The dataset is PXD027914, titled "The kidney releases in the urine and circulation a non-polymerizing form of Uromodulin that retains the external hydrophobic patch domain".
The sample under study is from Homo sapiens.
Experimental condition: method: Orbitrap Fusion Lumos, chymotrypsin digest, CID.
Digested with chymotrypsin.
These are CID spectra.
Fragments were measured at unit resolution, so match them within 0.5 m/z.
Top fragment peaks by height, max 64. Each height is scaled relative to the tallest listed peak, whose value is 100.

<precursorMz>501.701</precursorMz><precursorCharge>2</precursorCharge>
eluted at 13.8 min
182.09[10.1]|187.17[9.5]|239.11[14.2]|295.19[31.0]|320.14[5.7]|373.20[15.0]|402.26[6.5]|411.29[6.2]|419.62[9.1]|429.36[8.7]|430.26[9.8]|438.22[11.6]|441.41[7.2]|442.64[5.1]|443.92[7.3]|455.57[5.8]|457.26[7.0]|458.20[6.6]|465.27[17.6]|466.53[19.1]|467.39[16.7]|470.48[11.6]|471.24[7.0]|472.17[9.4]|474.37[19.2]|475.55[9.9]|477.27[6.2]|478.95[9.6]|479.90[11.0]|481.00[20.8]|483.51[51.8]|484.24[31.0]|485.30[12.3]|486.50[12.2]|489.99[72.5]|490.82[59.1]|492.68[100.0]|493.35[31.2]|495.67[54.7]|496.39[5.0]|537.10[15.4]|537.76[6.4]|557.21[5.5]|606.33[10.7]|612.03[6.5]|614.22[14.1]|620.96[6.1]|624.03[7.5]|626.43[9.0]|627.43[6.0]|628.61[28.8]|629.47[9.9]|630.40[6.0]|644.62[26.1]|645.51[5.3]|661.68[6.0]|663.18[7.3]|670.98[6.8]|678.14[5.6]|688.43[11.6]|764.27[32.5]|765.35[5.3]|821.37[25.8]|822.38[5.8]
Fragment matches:
182.09 y1
239.11 y2
557.21 y5
606.33 b5
663.18 b6
764.27 b7
821.37 b8
492.68 precursor-18^2+
765.35 b7 M+1
822.38 b8 M+1
Best candidate: RDSSC[Carbamidomethyl]GTGY
Estimated confidence: secure, 99%
Modified residues: carbamidomethylation on C5 | Calculated monoisotopic mass: 1001.3873 Da | Matched intensity: 21% | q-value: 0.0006 | Source protein: Fibulin-1 (FBLN1, P23142) | Position in protein: 244-252 | Precursor neutral mass: 1001.387 Da | Cleavage: one end was not made by the enzyme | Order taken from the database: R1-S4